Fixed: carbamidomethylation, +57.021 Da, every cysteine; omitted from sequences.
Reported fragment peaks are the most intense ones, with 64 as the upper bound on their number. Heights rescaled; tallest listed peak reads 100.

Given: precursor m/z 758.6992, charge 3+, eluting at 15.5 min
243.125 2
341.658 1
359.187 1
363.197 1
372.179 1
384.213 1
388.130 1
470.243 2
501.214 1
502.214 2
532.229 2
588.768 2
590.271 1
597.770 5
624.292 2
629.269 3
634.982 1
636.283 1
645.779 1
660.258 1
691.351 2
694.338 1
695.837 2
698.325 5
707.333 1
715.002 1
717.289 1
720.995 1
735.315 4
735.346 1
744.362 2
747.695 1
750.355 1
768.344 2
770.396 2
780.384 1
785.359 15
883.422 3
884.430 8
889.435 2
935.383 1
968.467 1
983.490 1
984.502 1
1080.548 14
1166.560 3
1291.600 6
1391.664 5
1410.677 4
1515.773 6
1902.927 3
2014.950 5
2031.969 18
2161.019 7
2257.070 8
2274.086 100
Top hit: IEEEYAKTETPVVSNNSAHR
Estimated confidence: very strong
Formula: C96H152N28O36
Mass error: -7.3 ppm
Intensity explained: 75%
Cleavages seen: 11 of 19
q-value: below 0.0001
Order taken from the database: Y5-A6, K7-T10, S17-R20
Matched peaks:
243.125 2 ?
341.658 1 ?
359.187 1 ?
363.197 1 ?
372.179 1 b3
384.213 1 ?
388.130 1 int. EEE
470.243 2 y4
501.214 1 b4
502.214 2 ?
532.229 2 ?
588.768 2 b10-H2O++
590.271 1 ?
597.770 5 b10++
624.292 2 ?
629.269 3 ?
634.982 1 y17+++
636.283 1 ?
645.779 1 ?
660.258 1 ?
691.351 2 ?
694.338 1 ?
695.837 2 b12++
698.325 5 y6
707.333 1 ?
715.002 1 ?
717.289 1 ?
720.995 1 ?
735.315 4 b6
735.346 1 ?
744.362 2 ?
747.695 1 ?
750.355 1 ?
768.344 2 y7-NH3
770.396 2 y14++
780.384 1 b14-NH3++
785.359 15 y7
883.422 3 ?
884.430 8 y8
889.435 2 ?
935.383 1 ?
968.467 1 ?
983.490 1 y9
984.502 1 ?
1080.548 14 y10
1166.560 3 ?
1291.600 6 b11
1391.664 5 ?
1410.677 4 ?
1515.773 6 ?
1902.927 3 y17
2014.950 5 y18-NH3
2031.969 18 y18
2161.019 7 y19
2257.070 8 ?
2274.086 100 precursor

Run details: The digesting enzyme was trypsin.